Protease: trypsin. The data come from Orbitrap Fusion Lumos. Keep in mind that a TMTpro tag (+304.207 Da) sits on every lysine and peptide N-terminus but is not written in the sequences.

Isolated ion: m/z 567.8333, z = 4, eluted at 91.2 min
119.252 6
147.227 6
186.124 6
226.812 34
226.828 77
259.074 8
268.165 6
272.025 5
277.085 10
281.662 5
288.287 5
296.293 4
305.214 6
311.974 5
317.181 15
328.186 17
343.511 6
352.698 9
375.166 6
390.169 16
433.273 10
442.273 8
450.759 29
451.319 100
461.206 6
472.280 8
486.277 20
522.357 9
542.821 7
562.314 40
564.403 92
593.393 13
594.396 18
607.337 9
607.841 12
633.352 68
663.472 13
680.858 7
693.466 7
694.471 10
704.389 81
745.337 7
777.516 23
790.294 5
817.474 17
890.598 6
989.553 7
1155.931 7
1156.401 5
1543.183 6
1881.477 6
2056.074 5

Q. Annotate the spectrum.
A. 451.319 y1; 564.403 y2; 663.472 y3; 777.516 y4; 890.598 y5; 433.273 b2; 562.314 b3; 633.352 b4; 704.389 b5; 817.474 b6; 989.553 b8; 259.074 int. EM(+15.99)-H2O; 277.085 int. EM(+15.99); 375.166 int. M(+15.99)IN; 390.169 int. LEM(+15.99); 461.206 int. ALEM(+15.99); 305.214 cleaved tag

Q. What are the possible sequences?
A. GAEAALTALEM(+15.99)INVLK
Conf.: very high

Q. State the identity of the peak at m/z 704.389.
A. Ion b5 is the peak at m/z 704.389: the first 5 residues (GAEAA), charge 1+.